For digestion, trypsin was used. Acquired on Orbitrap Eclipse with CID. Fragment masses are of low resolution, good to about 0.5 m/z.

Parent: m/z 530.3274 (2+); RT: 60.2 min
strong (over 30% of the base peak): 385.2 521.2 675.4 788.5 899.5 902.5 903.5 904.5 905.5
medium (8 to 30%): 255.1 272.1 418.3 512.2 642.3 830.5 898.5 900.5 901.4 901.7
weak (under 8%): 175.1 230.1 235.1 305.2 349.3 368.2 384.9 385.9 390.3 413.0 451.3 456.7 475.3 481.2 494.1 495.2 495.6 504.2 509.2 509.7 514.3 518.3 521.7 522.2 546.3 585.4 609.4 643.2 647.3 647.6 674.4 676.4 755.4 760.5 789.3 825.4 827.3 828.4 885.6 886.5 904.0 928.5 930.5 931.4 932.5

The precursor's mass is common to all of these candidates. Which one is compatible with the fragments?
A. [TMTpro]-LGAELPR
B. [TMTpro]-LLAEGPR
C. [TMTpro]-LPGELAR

A: [TMTpro]-LGAELPR. Ion matches (b and y): 12 for A, 7 for B and 4 for C.

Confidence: secure, 99%
Peak assignments: 175.1 -> y1; 272.1 -> y2; 385.2 -> y3; 514.3 -> y4; 642.3 -> y6; 418.3 -> b1; 475.3 -> b2; 546.3 -> b3; 675.4 -> b4; 788.5 -> b5; 885.6 -> b6; 255.1 -> y2-NH3; 368.2 -> y3-NH3; 390.3 -> a1; 518.3 -> a3; 521.2 -> parent-H2O^2; 643.2 -> y6+i; 676.4 -> b4+i; 789.3 -> b5+i; 886.5 -> b6+i